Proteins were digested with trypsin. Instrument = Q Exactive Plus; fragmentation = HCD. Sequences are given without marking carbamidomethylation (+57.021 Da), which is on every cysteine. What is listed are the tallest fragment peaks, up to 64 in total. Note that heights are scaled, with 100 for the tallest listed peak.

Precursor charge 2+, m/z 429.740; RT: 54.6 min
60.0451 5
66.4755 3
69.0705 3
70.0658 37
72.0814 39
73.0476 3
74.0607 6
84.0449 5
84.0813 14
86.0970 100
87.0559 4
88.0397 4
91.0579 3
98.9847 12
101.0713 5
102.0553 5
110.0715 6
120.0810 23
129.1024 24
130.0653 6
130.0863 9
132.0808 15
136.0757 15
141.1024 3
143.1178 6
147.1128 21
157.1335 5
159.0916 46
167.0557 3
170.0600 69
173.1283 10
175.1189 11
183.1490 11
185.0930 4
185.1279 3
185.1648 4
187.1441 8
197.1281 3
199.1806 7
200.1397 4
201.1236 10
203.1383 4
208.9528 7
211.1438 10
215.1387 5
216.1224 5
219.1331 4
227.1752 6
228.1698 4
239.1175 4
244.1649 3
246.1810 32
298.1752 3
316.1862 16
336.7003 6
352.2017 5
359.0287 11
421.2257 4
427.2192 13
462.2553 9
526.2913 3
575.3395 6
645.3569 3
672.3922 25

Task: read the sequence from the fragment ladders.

Precursor (2+) at m/z 429.740: neutral mass 857.465 Da.

Reading from the C-terminal end, the y series starts at water plus a proton (19.018):
y1 147.1128: +128.0950 = K
y2 246.1810: +99.0682 = V
y4 462.2553: +216.0743 = maybe D + T, or E + S; order not shown
y5 575.3395: +113.0842 = L/I
y6 672.3922: +97.0527 = P
Subtracting the last y ion from MH+: 186.08 = W

So far the sequence reads WPL(216.0743 Da)VK, with masses in place of the unread parts. Mass does not tell L from I, so L stands for either.

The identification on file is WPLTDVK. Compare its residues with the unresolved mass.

216.0743 = TD (calculated 216.075)
Peptide mass: 857.465 Da (calculated).

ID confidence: confident, 99%
Ions assigned:
m/z 70.07: imm P
m/z 72.08: imm V
m/z 74.06: imm T
m/z 84.08: imm K-NH3
m/z 86.10: imm L/I
m/z 88.04: imm D
m/z 129.10: y_1-H2O+
m/z 130.09: y_1-NH3+
m/z 147.11: y_1+
m/z 159.09: imm W
m/z 183.15: internal-PL-CO
m/z 187.14: internal-LT-CO
m/z 197.13: internal-LT-H2O
m/z 211.14: internal-PL
m/z 215.14: internal-LT
m/z 228.17: y_2-H2O+
m/z 246.18: y_2+
m/z 336.70: y_6++
m/z 421.23: parent-NH3++
m/z 427.22: internal-PLTD
m/z 462.26: y_4+
m/z 575.34: y_5+
m/z 672.39: y_6+